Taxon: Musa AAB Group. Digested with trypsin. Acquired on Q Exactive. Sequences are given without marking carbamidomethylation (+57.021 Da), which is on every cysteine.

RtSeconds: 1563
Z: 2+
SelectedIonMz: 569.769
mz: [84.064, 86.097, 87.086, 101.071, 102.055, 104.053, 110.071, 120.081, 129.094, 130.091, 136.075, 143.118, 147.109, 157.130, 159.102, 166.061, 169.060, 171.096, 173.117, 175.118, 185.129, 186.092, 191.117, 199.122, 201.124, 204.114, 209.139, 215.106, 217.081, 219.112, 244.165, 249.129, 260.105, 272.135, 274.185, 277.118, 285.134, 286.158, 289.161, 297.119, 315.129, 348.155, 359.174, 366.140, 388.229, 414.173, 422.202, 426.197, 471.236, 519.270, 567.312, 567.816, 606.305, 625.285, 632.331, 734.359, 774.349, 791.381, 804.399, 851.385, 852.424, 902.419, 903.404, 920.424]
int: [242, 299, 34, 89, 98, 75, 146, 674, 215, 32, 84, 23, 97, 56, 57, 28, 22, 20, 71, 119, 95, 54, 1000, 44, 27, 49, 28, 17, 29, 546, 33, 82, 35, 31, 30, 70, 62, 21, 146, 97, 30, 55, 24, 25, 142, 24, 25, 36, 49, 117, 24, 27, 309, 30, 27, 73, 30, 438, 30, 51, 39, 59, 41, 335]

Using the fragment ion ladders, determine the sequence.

With a charge of 2+, the precursor at m/z 569.769 amounts to 1137.523 Da as a neutral molecule.

Starting from water plus a proton (19.018), the y series reads from the C-terminus:
y1 175.118: +156.100 = R
y2 289.161: +114.043 = N
y3 388.229: +99.068 = V
y4 519.270: +131.041 = M
y5 606.305: +87.035 = S
y6 734.359: +128.054 = Q
y7 791.381: +57.022 = G
y8 920.424: +129.043 = E
The gap from the last y ion to the whole peptide (MH+) is 218.11, which corresponds to a mass that would fit A + F

b ions read from the N-terminal end; the starting point is a proton (1.007):
b2 219.112: +218.105 = a mass that would fit A + F
b3 348.155: +129.043 = E

That gives [218.105]EGQSMVNR; these steps do not settle the rest.

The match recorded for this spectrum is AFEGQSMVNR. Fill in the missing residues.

AF weighs 218.106, for the gap of 218.105.
Calculated mass 1137.524 Da; observed 1137.523 Da.

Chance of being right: 99%
Fragment assignments: 101.071 = Q immonium, 102.055 = E immonium, 104.053 = M immonium, 120.081 = F immonium, 175.118 = y1, 191.117 = a2, 219.112 = b2, 272.135 = y2-NH3, 277.118 = int FE, 289.161 = y2, 297.119 = int EGQ-H2O, 315.129 = int EGQ, 348.155 = b3, 359.174 = y6-NH3++, 388.229 = y3, 519.270 = y4, 606.305 = y5, 734.359 = y6, 774.349 = y7-NH3, 791.381 = y7, 902.419 = y8-H2O, 903.404 = y8-NH3, 920.424 = y8